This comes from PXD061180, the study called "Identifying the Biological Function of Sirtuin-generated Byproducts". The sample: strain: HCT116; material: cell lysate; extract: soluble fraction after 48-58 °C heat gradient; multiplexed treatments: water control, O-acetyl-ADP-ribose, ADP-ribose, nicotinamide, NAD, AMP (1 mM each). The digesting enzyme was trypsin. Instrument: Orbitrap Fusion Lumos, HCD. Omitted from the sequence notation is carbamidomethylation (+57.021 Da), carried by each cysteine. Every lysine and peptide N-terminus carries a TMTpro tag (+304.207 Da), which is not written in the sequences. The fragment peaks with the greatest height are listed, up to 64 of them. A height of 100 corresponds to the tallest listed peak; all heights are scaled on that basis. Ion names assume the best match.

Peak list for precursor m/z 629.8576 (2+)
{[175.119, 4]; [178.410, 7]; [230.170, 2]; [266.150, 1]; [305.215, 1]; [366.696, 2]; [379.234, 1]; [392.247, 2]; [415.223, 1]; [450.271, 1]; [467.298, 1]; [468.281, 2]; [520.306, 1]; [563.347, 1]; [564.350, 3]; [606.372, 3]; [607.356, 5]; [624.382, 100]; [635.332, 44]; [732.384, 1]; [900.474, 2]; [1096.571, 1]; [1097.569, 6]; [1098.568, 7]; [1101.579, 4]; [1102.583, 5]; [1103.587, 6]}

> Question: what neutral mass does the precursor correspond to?
Neutral mass: 1257.701 Da; formula: (m/z − 1.00728) × 2.

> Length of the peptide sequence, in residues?
9 residues in total.

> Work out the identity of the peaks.
175.12 y1; 266.15 internal PPA; 305.22 whole tag; 379.23 internal PPAL; 392.25 b1; 450.27 internal PPALA; 520.31 b2; 607.36 y6-NH3; 624.38 y6; 635.33 b3; 732.38 b4; 900.47 b6

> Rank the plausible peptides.
SQDPPALAR
Match probability: 99%

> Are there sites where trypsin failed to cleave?
The peptide contains none.

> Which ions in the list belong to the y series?
y1 and y6.

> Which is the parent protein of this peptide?
Zinc finger protein 185 (ZNF185, O15231), residues 231 to 239.

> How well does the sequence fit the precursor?
The error is +0.4 ppm, given a calculated m/z of 629.8574.